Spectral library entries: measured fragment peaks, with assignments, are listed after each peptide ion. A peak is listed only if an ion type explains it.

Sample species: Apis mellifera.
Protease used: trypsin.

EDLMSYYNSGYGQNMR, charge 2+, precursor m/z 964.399
86.097 43 imm. L/I
136.076 31 imm. Y
175.119 27 y_1
202.081 12 internal-NS
219.082 16 internal-MS
227.065 37 b_2-H2O
245.080 79 b_2
306.151 11 y_2
330.162 23 a_3
340.151 47 b_3-H2O
358.160 49 b_3
403.173 12 y_3-NH3
420.204 39 y_3
471.186 23 b_4-H2O
548.256 16 y_4
558.224 12 b_5-H2O
576.224 12 b_5
605.280 38 y_5
676.795 9 y_11^2
768.339 9 y_6
825.363 60 y_7
912.394 54 y_8
913.409 12 y_8 isotope
1009.419 19 y_9-NH3
1026.441 77 y_9
1189.497 100 y_10
1352.567 46 y_11
1422.544 13 y_12-NH3
1439.610 34 y_12
1553.590 8 y_13-NH3
1570.630 13 y_13
Certainty: almost certain